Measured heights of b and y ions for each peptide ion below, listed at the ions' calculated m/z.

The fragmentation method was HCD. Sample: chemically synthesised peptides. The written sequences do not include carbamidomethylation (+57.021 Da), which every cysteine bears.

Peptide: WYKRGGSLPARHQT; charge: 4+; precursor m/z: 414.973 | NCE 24
490.936=100% y13³⁺
470.590=54% b12³⁺
436.581=41% y12³⁺
355.191=24% y6²⁺
120.066=14% y1
424.904=14% b11³⁺
513.276=14% b13³⁺
474.756=8% b8²⁺
709.374=8% y6
248.124=5% y2
393.883=5% y11³⁺
455.249=5% y8²⁺
636.852=5% b11²⁺
346.187=3% b5²⁺
705.381=3% b12²⁺

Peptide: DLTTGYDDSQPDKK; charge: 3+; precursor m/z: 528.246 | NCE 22
677.810=100% y12²⁺
627.286=33% y11²⁺
229.118=23% b2
576.762=16% y10²⁺
330.166=6% b3
275.208=4% y2
487.287=3% y4
351.693=2% y6²⁺
548.251=2% y9²⁺
651.298=2% b6

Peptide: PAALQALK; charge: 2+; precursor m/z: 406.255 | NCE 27
714.451=100% y7
643.414=85% y6
169.097=38% b2
147.113=21% y1
552.314=20% b6
572.377=16% y5
240.134=14% b3
331.234=12% y3
459.293=10% y4
481.277=8% b5
260.197=7% y2
353.218=6% b4
665.398=3% b7

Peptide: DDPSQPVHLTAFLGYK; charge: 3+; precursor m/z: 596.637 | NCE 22
779.425=100% y14²⁺
231.061=27% b2
623.353=27% y11²⁺
730.898=22% y13²⁺
687.382=5% y12²⁺
525.293=3% y9²⁺

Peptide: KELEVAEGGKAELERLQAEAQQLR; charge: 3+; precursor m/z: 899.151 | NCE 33
1049.056=100% y19²⁺
949.016=67% y17²⁺
1098.590=55% y20²⁺
1013.537=48% y18²⁺
1163.111=33% y21²⁺
1219.654=28% y22²⁺
175.119=22% y1
920.505=17% y16²⁺
615.357=16% y5
727.907=14% y12²⁺
827.947=14% y14²⁺
371.229=13% b3
599.340=13% b5
258.145=12% b2
500.271=12% b4
606.844=12% y10²⁺
1284.175=12% y23²⁺
891.995=7% y15²⁺
1041.047=7% b19²⁺
670.377=6% b6
792.429=6% y13²⁺
799.420=6% b7
856.441=6% b8
941.007=6% b17²⁺
1041.557=6% b10
1056.580=6% y9
671.365=4% y11²⁺
815.437=4% y7
943.496=4% y8
288.203=3% y2
744.400=3% y6
820.436=3% b15²⁺
416.262=1% y3
544.320=1% y4
1212.681=1% y10

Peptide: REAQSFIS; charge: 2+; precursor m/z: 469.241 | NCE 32
719.347=100% b6
572.279=50% b5
485.247=13% b4
106.050=10% y1
219.134=10% y2
832.431=8% b7
286.643=5% b5²⁺
243.127=3% b4²⁺
286.151=3% b2
357.188=2% b3

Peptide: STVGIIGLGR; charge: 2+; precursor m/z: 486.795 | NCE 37
685.436=100% y7
515.330=58% y5
402.246=38% y4
784.504=37% y8
189.087=20% b2
628.414=15% y6
345.177=12% b4
175.119=9% y1
345.224=5% y3
232.140=4% y2
288.155=1% b3
458.261=1% b5